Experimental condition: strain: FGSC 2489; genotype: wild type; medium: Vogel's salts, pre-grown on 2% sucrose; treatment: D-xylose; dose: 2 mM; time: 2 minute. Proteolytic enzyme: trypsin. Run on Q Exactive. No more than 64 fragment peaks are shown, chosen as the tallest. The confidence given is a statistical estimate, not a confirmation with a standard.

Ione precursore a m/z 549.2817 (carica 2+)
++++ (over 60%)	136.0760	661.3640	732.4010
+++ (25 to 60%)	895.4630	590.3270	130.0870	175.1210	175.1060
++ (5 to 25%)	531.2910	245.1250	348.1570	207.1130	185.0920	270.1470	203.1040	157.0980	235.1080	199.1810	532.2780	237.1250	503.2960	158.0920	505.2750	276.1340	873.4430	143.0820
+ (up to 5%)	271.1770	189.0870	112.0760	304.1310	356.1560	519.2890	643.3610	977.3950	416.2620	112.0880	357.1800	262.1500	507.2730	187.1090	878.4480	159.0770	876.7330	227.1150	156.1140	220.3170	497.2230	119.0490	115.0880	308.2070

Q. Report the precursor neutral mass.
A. 1096.549 Da = 2 × (m/z − 1.00728).

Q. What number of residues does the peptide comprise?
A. 10 residues in total.

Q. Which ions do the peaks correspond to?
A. {"112.09": "imm. R-NH3", "115.09": "AA-CO internal", "136.08": "imm. Y", "143.08": "AA internal", "158.09": "y1-NH3+", "159.08": "AS internal", "175.11": "a2+", "175.12": "y1+", "185.09": "b2-H2O+", "203.10": "b2+", "207.11": "YA-CO internal", "235.11": "YA internal", "271.18": "y2-NH3+", "348.16": "b3-H2O+", "416.26": "y3+", "503.30": "y4+", "590.33": "y5+", "643.36": "y6-H2O+", "661.36": "y6+", "732.40": "y7+", "878.45": "y8-NH3+", "895.46": "y8+"}

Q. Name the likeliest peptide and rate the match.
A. TTYAASSQIR, near certain, 99%

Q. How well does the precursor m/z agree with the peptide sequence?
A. theoretical_mz=549.2829; error=-2.2 ppm.

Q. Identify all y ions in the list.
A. y1, y3, y4, y5, y6, y7 and y8.